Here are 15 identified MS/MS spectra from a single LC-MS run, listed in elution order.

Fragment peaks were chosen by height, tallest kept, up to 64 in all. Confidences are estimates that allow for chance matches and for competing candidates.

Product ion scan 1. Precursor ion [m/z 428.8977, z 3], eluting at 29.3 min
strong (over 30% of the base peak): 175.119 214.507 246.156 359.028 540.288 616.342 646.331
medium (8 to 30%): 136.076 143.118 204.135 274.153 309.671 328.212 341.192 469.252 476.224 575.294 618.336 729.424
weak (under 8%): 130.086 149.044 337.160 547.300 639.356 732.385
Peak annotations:
y2 +GK 204.135
y3 +H 341.192
y5 +GA 469.252
y6 +A 540.288
y7 +V 639.356
b4 476.224
b5 +V 575.294
b6 +A 646.331
y1-17 130.086
a5 547.300
a6 618.336
int AGAH 337.160
Likeliest peptide: GRDFVAVAGAHGK (prob. 0.99)
Molecular formula: C56H89N19O16; Precursor error: -1.7 ppm; Explained intensity: 34%; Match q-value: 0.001; Measured neutral mass: 1283.671 Da

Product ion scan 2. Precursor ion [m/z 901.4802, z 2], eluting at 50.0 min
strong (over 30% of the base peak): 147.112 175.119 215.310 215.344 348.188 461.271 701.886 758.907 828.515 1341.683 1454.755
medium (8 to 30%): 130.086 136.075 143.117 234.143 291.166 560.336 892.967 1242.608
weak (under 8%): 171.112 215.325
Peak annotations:
y1 +K 147.112
y2 +S 234.143
y3 +G 291.166
y4 +G 348.188
y5 +L 461.271
y6 +V 560.336
y13^2+ 701.886
b2 +AV 171.112
b11 1242.608
b12 +V 1341.683
b13 +L 1454.755
y1-17 130.086
a2 143.117
precursor-17^2+ 892.967
immonium Y 136.075
Likeliest peptide: AVNDPERPYTVVLGGSK (prob. 0.98)
Molecular formula: C79H128N22O26; Precursor error: +4.9 ppm; Explained intensity: 64%; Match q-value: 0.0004; Measured neutral mass: 1800.946 Da

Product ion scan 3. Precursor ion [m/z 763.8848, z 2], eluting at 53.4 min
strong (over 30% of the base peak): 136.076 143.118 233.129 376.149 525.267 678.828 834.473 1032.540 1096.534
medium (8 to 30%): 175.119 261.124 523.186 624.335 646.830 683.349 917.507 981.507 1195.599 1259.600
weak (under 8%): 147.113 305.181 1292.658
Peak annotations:
y1 +K 147.113
y3 +GT 305.181
y5 +GY 525.267
y6 +V 624.335
y8 +PI 834.473
y9 +M[+15.9949] 981.507
y10 +D 1096.534
y11 +Y 1259.600
y12^2+ +P 678.828
y9-64 917.507
y10-64 1032.540
y11-64 1195.599
y12-64 1292.658
y12-64^2+ 646.830
a2 143.118
int PY-28 233.129
int PY 261.124
int PYD 376.149
int PYDM[+15.9949] 523.186
immonium Y 136.076
Likeliest peptide: AVPYDM[+15.9949]PIVGYGTK (prob. 0.99)
Molecular formula: C70H107N15O21S; Precursor error: +4.2 ppm; Explained intensity: 94%; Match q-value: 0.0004; Measured neutral mass: 1525.755 Da

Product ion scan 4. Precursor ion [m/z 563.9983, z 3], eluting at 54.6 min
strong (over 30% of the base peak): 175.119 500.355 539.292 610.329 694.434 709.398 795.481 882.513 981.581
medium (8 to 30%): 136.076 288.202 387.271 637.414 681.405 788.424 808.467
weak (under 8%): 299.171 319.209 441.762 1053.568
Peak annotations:
y1 +R 175.119
y2 +L 288.202
y3 +V 387.271
y4 +L 500.355
y5 +H 637.414
y5^2+ 319.209
y6 +G 694.434
y7 +T 795.481
y8 +S 882.513
y8^2+ 441.762
y9 +V 981.581
b5 539.292
b6 +A 610.329
b7 +V 709.398
b8 +V 808.467
b11 +STG 1053.568
a7 681.405
Likeliest peptide: RPAVDAVVSTGHLVLR (prob. 0.99)
Molecular formula: C74H128N24O21; Precursor error: +2.6 ppm; Explained intensity: 96%; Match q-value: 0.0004; Measured neutral mass: 1688.973 Da

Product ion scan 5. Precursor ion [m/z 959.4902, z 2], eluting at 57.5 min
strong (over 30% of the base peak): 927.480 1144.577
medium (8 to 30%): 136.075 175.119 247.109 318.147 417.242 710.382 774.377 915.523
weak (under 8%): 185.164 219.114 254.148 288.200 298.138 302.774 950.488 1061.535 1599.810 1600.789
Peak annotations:
y1 +R 175.119
y2 +L 288.200
y3 +E 417.242
b6 774.377
b10 1144.577
b6-64 710.382
precursor-64^2+ 927.480
precursor-18^2+ 950.488
Likeliest peptide: LRM[+15.9949]ELDSSPVEIDELR (prob. 0.90)
Molecular formula: C80H136N22O30S; Precursor error: +7.6 ppm; Explained intensity: 71%; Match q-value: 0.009; Measured neutral mass: 1916.966 Da

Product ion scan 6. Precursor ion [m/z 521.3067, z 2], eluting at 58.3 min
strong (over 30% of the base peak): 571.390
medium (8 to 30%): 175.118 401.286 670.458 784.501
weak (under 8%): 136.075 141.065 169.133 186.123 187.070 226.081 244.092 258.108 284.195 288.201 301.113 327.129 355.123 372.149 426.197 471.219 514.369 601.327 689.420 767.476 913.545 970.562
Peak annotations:
y1 +R 175.118
y2 +L 288.201
y3 +L 401.286
y4 +L 514.369
y5 +G 571.390
y6 +V 670.458
y7 +N 784.501
y8 +E 913.545
y9 +G 970.562
b3 +AGE 258.108
b4 +N 372.149
b5 +V 471.219
y7-17 767.476
b4-17 355.123
int GE 187.070
int EN-18 226.081
int EN 244.092
int GLL 284.195
int GEN 301.113
Likeliest peptide: AGENVGLLLR (prob. 0.99)
Molecular formula: C45H80N14O14; Precursor error: +1.0 ppm; Explained intensity: 90%; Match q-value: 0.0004; Measured neutral mass: 1040.599 Da

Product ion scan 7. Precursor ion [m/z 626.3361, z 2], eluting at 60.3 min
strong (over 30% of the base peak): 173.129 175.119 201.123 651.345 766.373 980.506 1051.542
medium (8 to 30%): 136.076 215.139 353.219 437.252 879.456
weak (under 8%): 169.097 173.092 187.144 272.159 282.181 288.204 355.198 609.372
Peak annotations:
y1 +R 175.119
y3 +YV 437.252
y5 +VD 651.345
y6 +D 766.373
y7 +I 879.456
y8 +T 980.506
y9 +A 1051.542
b2 +SL 201.123
b3 +A 272.159
b4-18 355.198
a2 173.129
int AT 173.092
int TI-28 187.144
int TI 215.139
immonium Y 136.076
Likeliest peptide: SLATIDVDYVR (prob. 0.99)
Molecular formula: C55H90N14O19; Precursor error: +5.6 ppm; Explained intensity: 93%; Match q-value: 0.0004; Measured neutral mass: 1250.658 Da

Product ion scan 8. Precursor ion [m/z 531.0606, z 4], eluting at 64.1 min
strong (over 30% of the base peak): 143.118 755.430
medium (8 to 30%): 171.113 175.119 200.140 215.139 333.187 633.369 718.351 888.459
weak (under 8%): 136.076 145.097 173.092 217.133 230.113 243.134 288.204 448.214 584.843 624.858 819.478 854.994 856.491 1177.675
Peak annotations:
y1 +R 175.119
y3 +AS 333.187
y4 +D 448.214
y11^2+ 584.843
y14^2+ +PFP 755.430
y15^2+ +K 819.478
y16^2+ +A 854.994
b2 +AV 171.113
b8 856.491
b12^2+ 633.369
b12-17^2+ 624.858
a2 143.118
int AK 200.140
int EL-28 215.139
int EL 243.134
Likeliest peptide: AVELAKPFPGVRPIVVDASR (prob. 0.99)
Molecular formula: C97H161N27O26; Precursor error: +1.3 ppm; Explained intensity: 84%; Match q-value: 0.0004; Measured neutral mass: 2120.213 Da

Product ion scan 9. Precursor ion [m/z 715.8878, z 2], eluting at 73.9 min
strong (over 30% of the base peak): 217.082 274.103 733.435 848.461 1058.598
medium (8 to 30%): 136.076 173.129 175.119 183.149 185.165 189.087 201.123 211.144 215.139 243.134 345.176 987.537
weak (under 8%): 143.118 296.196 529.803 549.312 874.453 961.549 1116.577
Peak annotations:
y1 +R 175.119
y5 549.312
y7 +AI 733.435
y8 +D 848.461
y9 +I 961.549
y10 +P 1058.598
y10^2+ 529.803
b2 +SE 217.082
b3 +G 274.103
a2 189.087
int PI-28 183.149
int PI 211.144
Likeliest peptide: SEGVPIDAIIFGGR (prob. 0.99)
Molecular formula: C64H103N17O20; Precursor error: +3.2 ppm; Explained intensity: 73%; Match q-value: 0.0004; Measured neutral mass: 1429.761 Da

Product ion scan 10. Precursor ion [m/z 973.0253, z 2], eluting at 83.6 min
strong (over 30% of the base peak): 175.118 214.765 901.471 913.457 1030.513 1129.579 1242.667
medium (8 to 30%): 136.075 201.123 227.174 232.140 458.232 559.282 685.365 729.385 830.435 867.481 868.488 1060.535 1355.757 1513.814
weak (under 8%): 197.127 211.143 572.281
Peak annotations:
y1 +R 175.118
y2 +G 232.140
y4 +PE 458.232
y5 +T 559.282
y7 +AV 729.385
y8 +T 830.435
y9 +A 901.471
y10 +E 1030.513
y11 +V 1129.579
y12 +I 1242.667
y13 +I 1355.757
y15 +GT 1513.814
b7-18 572.281
b8-18 685.365
int VT 201.123
int II 227.174
Likeliest peptide: AVGGFGTIIVEATAVTPEGR (prob. 0.99)
Molecular formula: C86H141N23O28; Precursor error: +2.3 ppm; Explained intensity: 71%; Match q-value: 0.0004; Measured neutral mass: 1944.036 Da

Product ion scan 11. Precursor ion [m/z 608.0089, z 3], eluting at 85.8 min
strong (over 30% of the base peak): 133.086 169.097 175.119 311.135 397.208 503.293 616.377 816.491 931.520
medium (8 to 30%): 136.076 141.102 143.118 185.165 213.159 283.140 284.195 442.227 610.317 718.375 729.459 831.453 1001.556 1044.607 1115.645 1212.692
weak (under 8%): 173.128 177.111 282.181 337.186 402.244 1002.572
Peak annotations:
y1 +R 175.119
y3 +QV 402.244
y4 +T 503.293
y5 +I 616.377
y6 +L 729.459
y7 +S 816.491
y8 +D 931.520
y9 +L 1044.607
y10 +A 1115.645
y11 +P 1212.692
b5 442.227
b7 +PA 610.317
b4-18 311.135
int PA-28 141.102
int PA 169.097
int ALP 282.181
int PAPA 337.186
int PALD 397.208
Likeliest peptide: EAGALPAPALDSLITQVR (prob. 0.99)
Molecular formula: C80H136N22O26; Precursor error: +2.9 ppm; Explained intensity: 73%; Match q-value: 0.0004; Measured neutral mass: 1821.005 Da

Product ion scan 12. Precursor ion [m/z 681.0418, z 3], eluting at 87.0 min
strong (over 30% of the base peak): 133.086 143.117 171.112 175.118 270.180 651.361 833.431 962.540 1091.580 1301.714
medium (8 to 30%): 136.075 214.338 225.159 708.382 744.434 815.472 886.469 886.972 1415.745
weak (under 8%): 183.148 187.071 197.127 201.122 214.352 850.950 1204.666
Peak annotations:
y6 744.434
y7 +A 815.472
y8 +F 962.540
y9 +E 1091.580
y10 +L 1204.666
y11 +P 1301.714
y11^2+ 651.361
y12^2+ +N 708.382
y15^2+ +EGV 850.950
y16^2+ +A 886.469
b2 +GL 171.112
b3 +V 270.180
a2 143.117
int EG 187.071
y16^2+ isotope 886.972
Likeliest peptide: GLVAEGVNPLEFAAEQLRK (prob. 0.99)
Molecular formula: C91H149N25O28; Precursor error: +1.6 ppm; Explained intensity: 72%; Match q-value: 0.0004; Measured neutral mass: 2040.104 Da

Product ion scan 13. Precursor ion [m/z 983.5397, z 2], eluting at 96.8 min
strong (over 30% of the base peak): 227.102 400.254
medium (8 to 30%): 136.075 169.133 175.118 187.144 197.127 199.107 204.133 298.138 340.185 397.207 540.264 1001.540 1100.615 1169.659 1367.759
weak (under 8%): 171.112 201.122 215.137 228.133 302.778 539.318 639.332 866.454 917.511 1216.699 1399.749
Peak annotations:
y2 +GK 204.133
y4 +PV 400.254
y10 1001.540
y11 +V 1100.615
y14 +AEV 1399.749
b3 +VGA 228.133
b9 866.454
int APE 298.138
int PEI 340.185
int PEIAE 540.264
int PEIAEV 639.332
Likeliest peptide: VGAPEIAEVVGSWTGIPVGK (prob. 0.90)
Molecular formula: C90H144N22O27; Precursor error: +3.9 ppm; Explained intensity: 51%; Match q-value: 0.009; Measured neutral mass: 1965.065 Da

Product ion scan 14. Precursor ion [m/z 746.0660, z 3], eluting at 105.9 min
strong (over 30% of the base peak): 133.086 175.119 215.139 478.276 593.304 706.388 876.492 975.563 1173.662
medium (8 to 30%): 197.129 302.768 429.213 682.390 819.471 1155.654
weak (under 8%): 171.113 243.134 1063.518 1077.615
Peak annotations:
y1 +R 175.119
y4 +GVF 478.276
y5 +D 593.304
y6 +I 706.388
y7 +L 819.471
y8 +G 876.492
y9 +V 975.563
y11 +PT 1173.662
b2 +EI 243.134
b10 1063.518
y11-18 1155.654
b4-18 429.213
a2 215.139
int IG 171.113
Likeliest peptide: EIGFAGVQNFPTVGLIDGVFR (prob. 0.90)
Molecular formula: C104H158N26O29; Precursor error: +3.3 ppm; Explained intensity: 87%; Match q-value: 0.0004; Measured neutral mass: 2235.176 Da

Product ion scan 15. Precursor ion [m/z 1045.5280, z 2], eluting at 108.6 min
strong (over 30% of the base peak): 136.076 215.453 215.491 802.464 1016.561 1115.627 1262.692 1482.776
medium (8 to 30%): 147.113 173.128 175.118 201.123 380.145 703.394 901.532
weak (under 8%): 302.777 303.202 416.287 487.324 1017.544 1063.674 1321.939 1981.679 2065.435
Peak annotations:
y1 +K 147.113
y3 +GV 303.202
y4 +L 416.287
y5 +A 487.324
y7 +SE 703.394
y8 +V 802.464
y9 +V 901.532
y10 +D 1016.561
y11 +V 1115.627
y12 +F 1262.692
y14 +GY 1482.776
b2 +VT 201.123
a2 173.128
int TYD 380.145
immonium Y 136.076
Likeliest peptide: VTYDEGYFVDVVSEALGVK (prob. 0.99)
Molecular formula: C96H144N20O32; Precursor error: +7.6 ppm; Explained intensity: 69%; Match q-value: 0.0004; Measured neutral mass: 2089.041 Da

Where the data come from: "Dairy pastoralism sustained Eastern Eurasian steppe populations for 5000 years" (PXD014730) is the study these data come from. Ancient dental calculus from individuals at archaeological sites in the Eastern Eurasian steppe was analysed by shotgun proteomics to detect dietary milk proteins. The aim was to date the onset of ruminant and horse dairying across about 5000 years. Experimental condition: organism: Homo sapiens (ancient); material: dental calculus; extract: demineralized, SP3 protein extraction. Digested with trypsin. Data were collected on Q Exactive.